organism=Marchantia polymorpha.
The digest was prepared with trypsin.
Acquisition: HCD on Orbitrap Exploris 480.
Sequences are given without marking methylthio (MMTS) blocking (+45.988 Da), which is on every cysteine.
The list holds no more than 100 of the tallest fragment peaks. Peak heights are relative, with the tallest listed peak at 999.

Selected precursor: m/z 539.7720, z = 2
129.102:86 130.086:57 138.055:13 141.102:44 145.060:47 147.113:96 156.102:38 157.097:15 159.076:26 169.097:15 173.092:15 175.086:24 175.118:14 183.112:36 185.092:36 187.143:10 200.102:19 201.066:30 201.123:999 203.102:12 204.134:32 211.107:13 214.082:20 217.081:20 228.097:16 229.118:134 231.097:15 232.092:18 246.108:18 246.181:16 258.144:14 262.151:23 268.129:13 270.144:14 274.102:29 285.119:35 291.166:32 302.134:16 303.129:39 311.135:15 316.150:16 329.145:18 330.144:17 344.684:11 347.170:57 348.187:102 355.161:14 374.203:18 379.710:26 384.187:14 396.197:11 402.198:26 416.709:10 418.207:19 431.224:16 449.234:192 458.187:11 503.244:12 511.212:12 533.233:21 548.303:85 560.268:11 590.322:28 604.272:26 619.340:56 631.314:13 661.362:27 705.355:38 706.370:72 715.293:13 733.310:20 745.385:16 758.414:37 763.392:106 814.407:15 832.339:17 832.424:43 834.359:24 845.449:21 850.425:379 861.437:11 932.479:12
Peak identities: y1 (147.113), y2 (204.134), y3 (291.166), y4 (348.187), y5 (449.234), y6 (548.303), y7 (619.340), y8 (706.370), y9 (763.392), y10 (850.425), b2 (229.118), b3 (316.150), y1-H2O (129.102), y1-NH3 (130.086), y5-H2O (431.224), y8-H2O++ (344.684), y9-H2O (745.385), y10-H2O++ (416.709), b2-H2O (211.107), b4-H2O (355.161), a2 (201.123), internal-SG (145.060), internal-SA (159.076), internal-SGS-H2O (214.082), internal-TGS-H2O (228.097), internal-SGS (232.092), internal-TGS (246.108), internal-ISG (258.144), internal-SGSA (303.129)
Match: DISGSAVTGSGK
Probability correct: 99%
Next best: none
Molecular formula: C43H75N13O19
Precursor error: -0.7 ppm
Bonds covered: 10 of 11
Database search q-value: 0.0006
Order not shown by the fragments: D1-I2